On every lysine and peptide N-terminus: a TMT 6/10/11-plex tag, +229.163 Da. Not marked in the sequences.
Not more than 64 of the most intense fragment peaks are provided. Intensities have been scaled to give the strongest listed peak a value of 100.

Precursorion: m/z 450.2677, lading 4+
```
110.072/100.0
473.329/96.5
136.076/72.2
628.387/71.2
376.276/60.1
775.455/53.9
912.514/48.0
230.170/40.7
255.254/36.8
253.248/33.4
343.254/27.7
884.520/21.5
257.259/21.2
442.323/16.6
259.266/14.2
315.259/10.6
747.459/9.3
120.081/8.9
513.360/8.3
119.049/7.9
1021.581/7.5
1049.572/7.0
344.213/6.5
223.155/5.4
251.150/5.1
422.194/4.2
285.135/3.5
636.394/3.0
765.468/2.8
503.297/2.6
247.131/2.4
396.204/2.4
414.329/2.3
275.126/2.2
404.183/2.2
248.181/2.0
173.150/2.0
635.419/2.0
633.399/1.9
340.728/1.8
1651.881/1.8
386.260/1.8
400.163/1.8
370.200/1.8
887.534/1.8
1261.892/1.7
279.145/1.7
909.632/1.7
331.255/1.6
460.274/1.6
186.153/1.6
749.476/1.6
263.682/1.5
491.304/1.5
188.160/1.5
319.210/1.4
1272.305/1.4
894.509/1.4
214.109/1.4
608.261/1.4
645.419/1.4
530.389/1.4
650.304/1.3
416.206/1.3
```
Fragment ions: y1+ 376.276; y2+ 473.329; y3+ 636.394; y4+ 749.476; b1+ 343.254; b2+ 442.323; b3+ 513.360; b4+ 628.387; b5+ 775.455; b6+ 912.514; b7+ 1049.572; b6-H2O+ 894.509; a1+ 315.259; a2+ 414.329; a5+ 747.459; a6+ 884.520; a7+ 1021.581; HL-CO internal 223.155; HH-CO internal 247.131; HL internal 251.150; HH internal 275.126; FH internal 285.135; DFH internal 400.163; FHH internal 422.194; imm. H 110.072; imm. F 120.081; imm. Y 136.076; whole tag 230.170
Match: IVADFHHLYPK (very high, 99%)
Calculated monoisotopic mass: 1797.0343 Da; Mass error: +4.1 ppm; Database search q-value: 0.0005; From protein: Enoyl reductase (ER) domain-containing protein (KIW84_046206, A0A9D4XLA9); Species: Pisum sativum

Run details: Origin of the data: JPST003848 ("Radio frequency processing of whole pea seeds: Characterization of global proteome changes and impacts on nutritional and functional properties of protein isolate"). The sample comes from Lathyrus oleraceus subsp. oleraceus. Sample conditions: material: seed protein isolate. Protease: trypsin. Note that the instrument was Q Exactive.